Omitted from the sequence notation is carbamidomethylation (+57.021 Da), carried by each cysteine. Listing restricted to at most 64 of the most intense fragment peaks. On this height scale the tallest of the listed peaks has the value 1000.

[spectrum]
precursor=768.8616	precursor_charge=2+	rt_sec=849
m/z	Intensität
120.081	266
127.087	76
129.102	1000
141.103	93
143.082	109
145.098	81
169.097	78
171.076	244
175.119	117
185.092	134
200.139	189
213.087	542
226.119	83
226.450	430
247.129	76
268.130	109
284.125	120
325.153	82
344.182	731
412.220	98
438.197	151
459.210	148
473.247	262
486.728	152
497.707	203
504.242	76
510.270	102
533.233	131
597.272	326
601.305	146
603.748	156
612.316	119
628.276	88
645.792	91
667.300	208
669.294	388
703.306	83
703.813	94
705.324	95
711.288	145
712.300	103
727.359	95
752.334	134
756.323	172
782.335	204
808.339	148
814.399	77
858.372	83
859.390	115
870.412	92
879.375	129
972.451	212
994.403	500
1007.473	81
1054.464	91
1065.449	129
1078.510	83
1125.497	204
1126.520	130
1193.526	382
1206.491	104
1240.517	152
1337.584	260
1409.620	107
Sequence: KAPDAGGCLHADPDL
Match confidence: high, 99%
Theoretical neutral mass: 1535.7038 Da
Precursor mass error: +3.1 ppm
Explained intensity: 34%
Bond coverage: 10 of 14
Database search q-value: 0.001
Measured neutral mass: 1535.709 Da
What each peak is: 344.18 is y3 | 669.29 is y13(2+) | 1193.53 is b12 | 597.27 is b12(2+) | 1337.58 is y13 | 667.30 is y6 | 1125.50 is y11 | 200.14 is b2 | 1240.52 is y12 | 459.21 is y4 | 284.13 is int. APD | 412.22 is b4 | 703.81 is b14(2+) 13C | 870.41 is b9 | 1054.46 is y10 | 645.79 is b13(2+) | 1078.51 is b11 | 703.31 is b14(2+) | 1007.47 is b10 | 504.24 is b10(2+) | 247.13 is y2

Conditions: Organism(s): Homo sapiens. Sample details: material: decellularized placental extracellular matrix. The digesting enzyme was trypsin. The mass spectrometer was Orbitrap Exploris 480.